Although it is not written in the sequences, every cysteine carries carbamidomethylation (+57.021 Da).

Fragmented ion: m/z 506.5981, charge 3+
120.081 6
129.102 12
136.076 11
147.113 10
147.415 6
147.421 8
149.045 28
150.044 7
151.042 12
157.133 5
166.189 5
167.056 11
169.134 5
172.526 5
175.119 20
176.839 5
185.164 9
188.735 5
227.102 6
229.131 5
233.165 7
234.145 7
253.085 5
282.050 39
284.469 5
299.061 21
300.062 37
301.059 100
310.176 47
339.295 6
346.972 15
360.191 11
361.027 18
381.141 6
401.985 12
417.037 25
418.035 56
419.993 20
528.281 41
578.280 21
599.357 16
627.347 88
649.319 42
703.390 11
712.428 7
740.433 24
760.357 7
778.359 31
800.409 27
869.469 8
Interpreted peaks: 147.113 = y1, 234.145 = y2, 578.280 = y5, 649.319 = y6, 778.359 = y7, 528.281 = b4, 627.347 = b5, 740.433 = b6, 869.469 = b7, 129.102 = y1-H2O, 760.357 = y7-H2O
Peptide call: LREEVLEADTQSK - 0.99
Error: -0.5 ppm; Share of listed intensity explained: 31%; Bonds covered: 7 of 12; Source protein: Src substrate cortactin isoform X1 (LOC113499222, A0A7E5W471); Location: 52-64; Observed mass: 1516.772 Da

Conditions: Organisms in this study: Spodoptera frugiperda and Trichoplusia ni. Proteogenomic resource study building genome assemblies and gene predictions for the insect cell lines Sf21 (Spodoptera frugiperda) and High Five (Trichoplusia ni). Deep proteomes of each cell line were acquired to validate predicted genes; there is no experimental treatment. Recorded for this sample: strain: High Five; material: cells; extract: tryptic peptides, high pH reversed-phase prefractionated; method: MaxQuant Andromeda peak list, HCD FTMS. The digestion used trypsin. The peak lists were processed by MaxQuant, which moves fragments of known charge to their 1+ m/z.